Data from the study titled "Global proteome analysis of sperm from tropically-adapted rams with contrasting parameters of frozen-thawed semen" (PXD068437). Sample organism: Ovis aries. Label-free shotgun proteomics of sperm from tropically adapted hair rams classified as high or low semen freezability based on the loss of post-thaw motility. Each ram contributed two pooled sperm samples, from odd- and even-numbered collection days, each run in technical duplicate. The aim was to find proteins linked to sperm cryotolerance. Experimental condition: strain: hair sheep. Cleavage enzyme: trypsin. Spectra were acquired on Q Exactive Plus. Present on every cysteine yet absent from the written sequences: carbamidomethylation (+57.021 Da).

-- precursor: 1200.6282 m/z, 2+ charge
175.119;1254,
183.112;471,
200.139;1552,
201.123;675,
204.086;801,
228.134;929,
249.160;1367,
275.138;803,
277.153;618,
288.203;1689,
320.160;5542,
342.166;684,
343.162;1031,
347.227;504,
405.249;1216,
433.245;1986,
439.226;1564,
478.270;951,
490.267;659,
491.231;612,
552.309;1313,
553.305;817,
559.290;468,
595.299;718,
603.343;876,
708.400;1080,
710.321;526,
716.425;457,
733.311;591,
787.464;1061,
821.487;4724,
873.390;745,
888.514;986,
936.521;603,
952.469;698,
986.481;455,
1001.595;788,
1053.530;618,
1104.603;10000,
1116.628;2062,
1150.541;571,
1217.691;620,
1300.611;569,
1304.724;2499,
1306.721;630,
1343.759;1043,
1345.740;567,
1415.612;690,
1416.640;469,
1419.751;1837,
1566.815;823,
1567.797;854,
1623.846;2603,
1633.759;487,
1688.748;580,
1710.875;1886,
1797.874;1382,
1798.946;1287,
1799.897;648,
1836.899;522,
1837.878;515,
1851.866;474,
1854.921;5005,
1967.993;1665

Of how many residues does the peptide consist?
23 residues.

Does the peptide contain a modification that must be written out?
No, none to report.

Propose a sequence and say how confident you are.
GVYIIGSSGFDSIPADLGVIYTR [secure, 99%]

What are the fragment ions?
y1+ 175.119; internal SI-H2O 183.112; internal SI 201.123; internal YI-CO 249.160; internal YI 277.153; b3+ 320.160; a4+ 405.249; b4+ 433.245; y3+ 439.226; y4+ 552.309; b6+ 603.343; y6+ 708.400; y7+ 821.487; y8+ 936.521; y10+ 1104.603; y11+ 1217.691; y12+ 1304.724; y13+ 1419.751; y14+ 1566.815; y15+ 1623.846; y16+ 1710.875; y17+ 1797.874; y18-H2O+ 1836.899; y18-NH3+ 1837.878; y18+ 1854.921; y19+ 1967.993

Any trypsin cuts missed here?
No missed sites.

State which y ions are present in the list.
y1, y3, y4, y6, y7, y8, y10, y11, y12, y13, y14, y15, y16, y17, y18 and y19.